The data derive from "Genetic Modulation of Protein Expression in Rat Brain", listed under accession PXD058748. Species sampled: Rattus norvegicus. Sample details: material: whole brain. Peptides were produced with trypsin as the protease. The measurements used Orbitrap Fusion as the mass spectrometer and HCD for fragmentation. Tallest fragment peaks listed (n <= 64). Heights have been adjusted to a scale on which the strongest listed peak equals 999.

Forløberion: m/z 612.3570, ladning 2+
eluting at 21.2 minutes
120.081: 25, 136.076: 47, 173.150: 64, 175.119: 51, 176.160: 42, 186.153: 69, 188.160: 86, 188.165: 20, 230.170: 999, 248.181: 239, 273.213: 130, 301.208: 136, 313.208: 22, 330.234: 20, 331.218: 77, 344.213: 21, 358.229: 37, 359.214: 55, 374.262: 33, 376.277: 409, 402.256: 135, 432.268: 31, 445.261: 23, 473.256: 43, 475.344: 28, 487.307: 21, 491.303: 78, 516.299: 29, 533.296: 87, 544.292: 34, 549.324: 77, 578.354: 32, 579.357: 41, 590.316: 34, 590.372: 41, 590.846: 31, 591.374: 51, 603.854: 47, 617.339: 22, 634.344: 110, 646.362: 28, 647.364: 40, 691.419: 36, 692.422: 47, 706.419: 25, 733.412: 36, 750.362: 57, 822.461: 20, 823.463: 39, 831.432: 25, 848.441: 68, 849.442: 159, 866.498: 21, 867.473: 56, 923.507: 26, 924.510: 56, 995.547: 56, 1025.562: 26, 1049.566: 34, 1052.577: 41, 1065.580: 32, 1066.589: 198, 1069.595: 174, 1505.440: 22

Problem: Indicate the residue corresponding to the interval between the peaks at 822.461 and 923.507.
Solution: Gap: 101.046 | Match: threonine (T) | Residue mass: 101.048

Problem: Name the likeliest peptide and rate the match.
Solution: (tmt)-ATMTVDK(tmt)
Estimated probability: 0.99
Also possible: -

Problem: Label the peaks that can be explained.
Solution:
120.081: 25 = n/a, 136.076: 47 = n/a, 173.150: 64 = n/a, 175.119: 51 = n/a, 176.160: 42 = n/a, 186.153: 69 = n/a, 188.160: 86 = n/a, 188.165: 20 = n/a, 230.170: 999 = tag ion, 248.181: 239 = n/a, 273.213: 130 = a1+, 301.208: 136 = b1+, 313.208: 22 = n/a, 330.234: 20 = n/a, 331.218: 77 = n/a, 344.213: 21 = n/a, 358.229: 37 = n/a, 359.214: 55 = n/a, 374.262: 33 = a2+, 376.277: 409 = y1+, 402.256: 135 = b2+, 432.268: 31 = n/a, 445.261: 23 = n/a, 473.256: 43 = n/a, 475.344: 28 = n/a, 487.307: 21 = n/a, 491.303: 78 = y2+, 516.299: 29 = n/a, 533.296: 87 = b3+, 544.292: 34 = n/a, 549.324: 77 = n/a, 578.354: 32 = n/a, 579.357: 41 = n/a, 590.316: 34 = n/a, 590.372: 41 = y3+, 590.846: 31 = n/a, 591.374: 51 = n/a, 603.854: 47 = n/a, 617.339: 22 = n/a, 634.344: 110 = b4+, 646.362: 28 = n/a, 647.364: 40 = n/a, 691.419: 36 = y4+, 692.422: 47 = n/a, 706.419: 25 = n/a, 733.412: 36 = b5+, 750.362: 57 = n/a, 822.461: 20 = y5+, 823.463: 39 = n/a, 831.432: 25 = n/a, 848.441: 68 = b6+, 849.442: 159 = n/a, 866.498: 21 = n/a, 867.473: 56 = n/a, 923.507: 26 = y6+, 924.510: 56 = n/a, 995.547: 56 = n/a, 1025.562: 26 = n/a, 1049.566: 34 = n/a, 1052.577: 41 = n/a, 1065.580: 32 = n/a, 1066.589: 198 = n/a, 1069.595: 174 = n/a, 1505.440: 22 = n/a

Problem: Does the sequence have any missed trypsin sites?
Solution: No missed cleavages.

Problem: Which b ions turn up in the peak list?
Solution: b1, b2, b3, b4, b5 and b6.